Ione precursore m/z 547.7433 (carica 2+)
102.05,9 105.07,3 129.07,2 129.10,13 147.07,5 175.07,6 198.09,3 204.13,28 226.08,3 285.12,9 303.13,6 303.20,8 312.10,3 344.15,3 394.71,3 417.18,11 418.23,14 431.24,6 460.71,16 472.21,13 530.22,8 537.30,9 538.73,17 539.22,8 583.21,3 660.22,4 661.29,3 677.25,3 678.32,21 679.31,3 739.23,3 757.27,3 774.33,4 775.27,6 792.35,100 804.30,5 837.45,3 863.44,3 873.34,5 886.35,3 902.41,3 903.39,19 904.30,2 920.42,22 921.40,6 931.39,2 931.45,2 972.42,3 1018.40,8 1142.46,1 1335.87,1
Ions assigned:
m/z 204.13: y2 +GK
m/z 303.20: y3 +V
m/z 418.23: y4 +D
m/z 678.32: y6 +ME
m/z 792.35: y7 +N
m/z 920.42: y8 +Q
m/z 460.71: y8²⁺
m/z 175.07: b2 +SS
m/z 303.13: b3 +Q
m/z 417.18: b4 +N
m/z 677.25: b6 +ME
m/z 129.10: y1-H2O
m/z 661.29: y6-NH3
m/z 774.33: y7-H2O
m/z 902.41: y8-H2O
m/z 903.39: y8-NH3
m/z 285.12: b3-H2O
m/z 660.22: b6-NH3
m/z 775.27: b7-NH3
m/z 873.34: b8-H2O
m/z 538.73: prec-H2O²⁺
m/z 539.22: prec-NH3²⁺
m/z 344.15: internal EDV
m/z 102.05: imm(E)
Peptide: SSQNMEDVGK - near certain, 99%
Chemical formula: C42H71N13O19S
Monoisotopic mass: 1093.4710 Da
Error: +1.0 ppm
Explained intensity: 76%
Species: Actinidia chinensis
Neutral mass: 1093.472 Da
Order not fixed by the main ion series: M5-E6, G9-K10

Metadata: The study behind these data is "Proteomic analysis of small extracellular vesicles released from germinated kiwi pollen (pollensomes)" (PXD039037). Taxon: Actinidia chinensis. Extracellular vesicles (pollensomes) were isolated from the medium of kiwi pollen germinated in vitro and profiled by proteomics. The aim was to characterise the vesicle proteome and its markers such as ALIX homolog. The sample: material: extracellular vesicles from pollen; treatment: germinated pollen; medium: germination medium (10% sucrose, boric acid, calcium nitrate). The proteins were cleaved with trypsin. Source instrument: TripleTOF 6600.